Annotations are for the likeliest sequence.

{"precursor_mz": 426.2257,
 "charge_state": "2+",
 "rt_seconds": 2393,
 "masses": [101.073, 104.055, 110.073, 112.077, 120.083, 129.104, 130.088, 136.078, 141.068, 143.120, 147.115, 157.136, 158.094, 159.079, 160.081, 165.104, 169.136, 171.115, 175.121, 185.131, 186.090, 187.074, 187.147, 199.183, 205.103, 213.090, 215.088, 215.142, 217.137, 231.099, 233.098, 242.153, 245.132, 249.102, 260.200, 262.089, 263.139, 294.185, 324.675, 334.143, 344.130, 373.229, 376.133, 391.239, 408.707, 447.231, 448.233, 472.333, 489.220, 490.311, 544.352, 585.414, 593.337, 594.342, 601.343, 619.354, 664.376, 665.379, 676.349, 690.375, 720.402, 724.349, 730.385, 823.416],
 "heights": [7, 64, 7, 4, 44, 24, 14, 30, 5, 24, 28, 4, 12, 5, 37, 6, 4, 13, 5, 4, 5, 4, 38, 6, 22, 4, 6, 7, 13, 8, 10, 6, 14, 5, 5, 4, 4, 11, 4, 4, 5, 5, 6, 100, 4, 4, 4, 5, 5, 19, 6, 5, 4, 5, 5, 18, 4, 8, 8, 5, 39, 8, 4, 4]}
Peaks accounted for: 147.115: y1, 294.185: y2, 391.239: y3, 490.311: y4, 619.354: y5, 720.402: y6, 233.098: b2, 129.104: y1-18, 130.088: y1-17, 373.229: y3-18, 601.343: y5-18, 215.088: b2-18, 344.130: b3-18, 205.103: a2, 213.090: int TE-18, 217.137: int PF-28, 231.099: int TE, 245.132: int PF, 104.055: Imm-M, 120.083: Imm-F
Hits: {"MTEVPFK": "99%"}
Modifications: none | Calculated mass: 850.4259 Da | Matched intensity: 56% | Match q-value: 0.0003 | Observed mass: 850.437 Da | Order not fixed by the main ion series: none

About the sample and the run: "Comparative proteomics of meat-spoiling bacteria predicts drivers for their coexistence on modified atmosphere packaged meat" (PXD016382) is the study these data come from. Recorded for this sample: material: bacterial cells; medium: meat simulation medium; time: exponential growth phase. Protease: trypsin. Setup: Q Exactive HF-X, HCD.